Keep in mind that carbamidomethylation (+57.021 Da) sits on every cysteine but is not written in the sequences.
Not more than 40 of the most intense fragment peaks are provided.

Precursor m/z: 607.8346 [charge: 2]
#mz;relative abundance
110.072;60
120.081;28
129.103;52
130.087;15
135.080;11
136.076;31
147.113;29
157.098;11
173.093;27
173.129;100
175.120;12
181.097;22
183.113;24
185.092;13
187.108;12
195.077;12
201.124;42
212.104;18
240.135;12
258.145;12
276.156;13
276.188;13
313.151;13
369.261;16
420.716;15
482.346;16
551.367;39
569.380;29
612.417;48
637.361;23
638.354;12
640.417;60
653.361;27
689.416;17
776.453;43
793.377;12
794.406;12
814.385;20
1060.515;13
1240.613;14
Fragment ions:
129.103 y1-18
130.087 y1-17
147.113 y1
183.113 a2
689.416 y6
776.453 y7
ID: (-17.03)-QVDLSSVDLKK [highly likely, 90%]
Formula: C53H91N13O19
Monoisotopic mass: 1213.6554 Da
Intensity explained: 18%
Backbone bonds with an ion: 3 of 10
Neutral mass: 1213.655 Da
Stretches of unproven order: Q1-L4, S6-K10

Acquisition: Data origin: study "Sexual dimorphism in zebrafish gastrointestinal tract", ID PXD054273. The biological source of the sample is Danio rerio. Experimental condition: material: gastrointestinal tract. Digestion of the proteins employed trypsin. Instrument used: Q Exactive HF. Fragmentation used: HCD.